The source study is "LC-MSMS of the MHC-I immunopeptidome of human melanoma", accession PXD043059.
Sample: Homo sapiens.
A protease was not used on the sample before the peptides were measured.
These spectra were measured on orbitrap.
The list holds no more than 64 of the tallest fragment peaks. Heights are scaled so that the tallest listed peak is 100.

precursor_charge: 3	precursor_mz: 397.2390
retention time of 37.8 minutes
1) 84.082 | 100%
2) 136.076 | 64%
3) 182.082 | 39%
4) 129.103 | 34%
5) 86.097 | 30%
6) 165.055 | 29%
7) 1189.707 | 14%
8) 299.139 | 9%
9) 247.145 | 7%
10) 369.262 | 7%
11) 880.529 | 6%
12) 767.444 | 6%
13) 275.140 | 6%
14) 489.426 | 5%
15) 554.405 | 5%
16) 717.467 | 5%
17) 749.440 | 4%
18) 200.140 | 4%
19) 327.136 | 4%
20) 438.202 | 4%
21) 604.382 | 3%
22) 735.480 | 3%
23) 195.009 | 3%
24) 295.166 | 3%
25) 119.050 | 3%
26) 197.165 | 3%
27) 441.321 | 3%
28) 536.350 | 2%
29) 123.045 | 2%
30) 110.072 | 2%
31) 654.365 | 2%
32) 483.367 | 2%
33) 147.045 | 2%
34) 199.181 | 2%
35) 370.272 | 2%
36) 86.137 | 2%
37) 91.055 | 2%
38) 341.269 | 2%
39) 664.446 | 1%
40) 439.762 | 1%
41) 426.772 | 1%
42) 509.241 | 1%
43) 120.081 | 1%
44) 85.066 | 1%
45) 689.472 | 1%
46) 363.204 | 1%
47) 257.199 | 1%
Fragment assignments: {"y1": 182.082, "y2": 295.166, "y4": 536.350, "y5": 664.446, "y6": 735.480, "b5": 654.365, "b2-NH3": 275.140, "b3-NH3": 438.202, "b4-NH3": 509.241, "b7-NH3++": 439.762, "p": 1189.707, "int YAK": 363.204, "int AKKI": 441.321, "int KKIL": 483.367, "immonium K-NH3": 84.082, "immonium L/I": 86.097, "immonium Y": 136.076}
Sequences that fit:
  KYYAKKILY | near certain
Mods: none
Matched intensity: 64%
Bonds covered: 5 of 8
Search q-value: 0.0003
From protein: F-box only protein 21 (FBXO21, O94952)
Organism: Homo sapiens